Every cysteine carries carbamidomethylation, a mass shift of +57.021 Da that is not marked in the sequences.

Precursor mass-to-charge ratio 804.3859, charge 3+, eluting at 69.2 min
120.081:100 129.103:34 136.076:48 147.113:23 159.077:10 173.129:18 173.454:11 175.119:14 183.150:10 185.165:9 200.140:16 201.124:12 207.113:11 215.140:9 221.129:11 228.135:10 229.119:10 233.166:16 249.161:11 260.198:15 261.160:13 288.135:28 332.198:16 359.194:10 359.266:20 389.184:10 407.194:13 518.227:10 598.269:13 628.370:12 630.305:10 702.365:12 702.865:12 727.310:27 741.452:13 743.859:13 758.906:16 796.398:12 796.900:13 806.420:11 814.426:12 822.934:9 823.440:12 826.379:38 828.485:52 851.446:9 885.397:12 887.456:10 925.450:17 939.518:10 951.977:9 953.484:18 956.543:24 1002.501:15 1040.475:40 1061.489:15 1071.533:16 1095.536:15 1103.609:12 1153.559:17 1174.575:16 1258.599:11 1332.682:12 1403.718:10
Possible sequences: {"TKEPGAN[+0.9840]GEPLYLDVVECYAGK": "moderate"}
Measured neutral mass: 2410.136 Da
Peak assignments: 129.103: y1-H2O, 136.076: imm Y, 147.113: y1, 359.194: b3, 598.269: y5, 727.310: y6, 743.859: b14++, 826.379: y7, 885.397: b9, 925.450: y8, 1040.475: y9, 1095.536: b11, 1153.559: y10, 1258.599: b12

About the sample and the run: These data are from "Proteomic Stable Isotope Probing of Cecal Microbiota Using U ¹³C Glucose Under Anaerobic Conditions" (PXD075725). The sample: organism: mouse cecal microbiota; treatment: 100% U-13C glucose labelling; medium: deoxygenated M9 medium with 0.3 g/L sodium thioglycolate; setting: anaerobic incubation. The peptides result from digestion with trypsin. The instrument in this experiment was Orbitrap Fusion Lumos; ions were fragmented by HCD.